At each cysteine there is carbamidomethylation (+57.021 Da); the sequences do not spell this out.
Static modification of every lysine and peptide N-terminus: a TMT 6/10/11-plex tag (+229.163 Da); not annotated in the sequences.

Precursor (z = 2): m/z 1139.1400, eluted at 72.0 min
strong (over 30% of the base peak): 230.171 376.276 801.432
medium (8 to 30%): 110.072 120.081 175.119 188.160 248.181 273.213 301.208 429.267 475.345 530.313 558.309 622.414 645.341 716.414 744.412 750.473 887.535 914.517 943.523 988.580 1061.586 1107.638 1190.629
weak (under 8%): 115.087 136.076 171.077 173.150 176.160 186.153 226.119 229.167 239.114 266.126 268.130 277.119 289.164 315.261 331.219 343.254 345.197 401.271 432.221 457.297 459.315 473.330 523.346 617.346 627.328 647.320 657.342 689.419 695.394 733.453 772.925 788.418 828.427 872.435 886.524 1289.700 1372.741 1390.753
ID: AQESVGIFEVTHQFVK [0.99]
Theoretical neutral mass: 2276.2571 Da | Mass error: +3.7 ppm | Cleavages seen: 15 of 15 | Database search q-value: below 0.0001 | Protein match: CXXC motif containing zinc binding protein (Czib, Q8BHG2) | Protein positions: 144-159 | Precursor neutral mass: 2276.265 Da | Residues the ladder does not order: none
Fragment assignments: 230.171 -> tag ion, 376.276 -> y1, 801.432 -> b6, 645.341 -> b4, 110.072 -> Imm-H, 558.309 -> b3, 914.517 -> b7, 301.208 -> b1, 622.414 -> y3, 429.267 -> b2, 1190.629 -> b9, 475.345 -> y2, 750.473 -> y4, 120.081 -> Imm-F, 744.412 -> b5, 273.213 -> a1, 887.535 -> y5, 1061.586 -> b8, 530.313 -> a3, 716.414 -> a5, 988.580 -> y6, 886.524 -> a7, 1289.700 -> b10, 1390.753 -> b11, 266.126 -> int. HQ, 617.346 -> a4, 733.453 -> y4-NH3, 1372.741 -> b11-H2O, 277.119 -> int. FE, 401.271 -> a2, 239.114 -> int. TH, 627.328 -> b4-H2O

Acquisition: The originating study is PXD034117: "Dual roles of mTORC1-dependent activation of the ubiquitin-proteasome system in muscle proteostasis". Species of origin: Mus musculus. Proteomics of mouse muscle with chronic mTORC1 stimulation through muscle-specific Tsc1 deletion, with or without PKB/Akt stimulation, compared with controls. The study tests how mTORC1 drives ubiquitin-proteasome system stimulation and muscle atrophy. The proteins were cleaved with trypsin. MS instrument: Q Exactive HF.